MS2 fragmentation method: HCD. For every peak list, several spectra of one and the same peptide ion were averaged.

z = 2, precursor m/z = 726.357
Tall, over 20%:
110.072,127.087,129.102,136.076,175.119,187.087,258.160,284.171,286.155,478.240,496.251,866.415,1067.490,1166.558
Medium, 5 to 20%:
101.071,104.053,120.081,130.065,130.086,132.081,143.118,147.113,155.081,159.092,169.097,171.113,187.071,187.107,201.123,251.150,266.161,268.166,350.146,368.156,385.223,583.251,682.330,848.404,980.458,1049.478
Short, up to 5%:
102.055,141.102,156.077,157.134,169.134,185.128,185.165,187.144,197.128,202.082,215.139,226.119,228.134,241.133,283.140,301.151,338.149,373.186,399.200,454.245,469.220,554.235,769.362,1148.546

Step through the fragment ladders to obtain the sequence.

The precursor ion (m/z 726.357, charge 2+) has a neutral mass of 1450.699 Da.

y ladder from the C-terminus, baseline water + proton = 19.018:
y1 147.113: +128.095 = K
y2 284.171: +137.058 = H
y3 399.200: +115.029 = a mass that would fit D
y4 496.251: +97.051 = P
y5 682.330: +186.079 = W
y6 769.362: +87.032 = S
y7 866.415: +97.053 = P
y8 980.458: +114.043 = N
y9 1067.490: +87.032 = S
y10 1166.558: +99.068 = V
Taking the last y ion from MH+ leaves 285.15 = a gap consistent with E + R, or V + W

The b ions, taken from the N-terminus, build up from a proton (1.007):
b2 286.155: +285.148 = a gap consistent with E + R, or V + W
b3 385.223: +99.068 = V

Combined: (285.148 Da)VSNPSWP(115.029 Da)HK. These steps give only the mass of each gap.

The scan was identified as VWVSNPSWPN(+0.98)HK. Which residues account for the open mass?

VW accounts for the 285.148 gap (calc. 285.148).
N(+0.98) accounts for the 115.029 gap (calc. 115.027).
Peptide mass: 1450.699 Da (calculated).

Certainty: 99%
Ion assignments: y1 +K 147.113; y2 +H 284.171; y3 +N(+0.98) 399.200; y4 +P 496.251; y5 +W 682.330; y6 +S 769.362; y7 +P 866.415; y8 +N 980.458; y9 +S 1067.490; y10 +V 1166.558; b2 +VW 286.155; b3 +V 385.223; y1-H2O 129.102; y1-NH3 130.086; y2-H2O 266.161; y4-H2O 478.240; y7-H2O 848.404; y9-H2O 1049.478; y10-H2O 1148.546; b4-H2O 454.245; a2 258.160; internal-VS-H2O 169.097; internal-VS 187.107; internal-SN 202.082; internal-VSN-H2O 283.140; internal-VSN 301.151; internal-PN(+0.98)H 350.146; internal-WVS 373.186; internal-PSWPN(+0.98) 583.251; Imm-H 110.072; Imm-W 159.092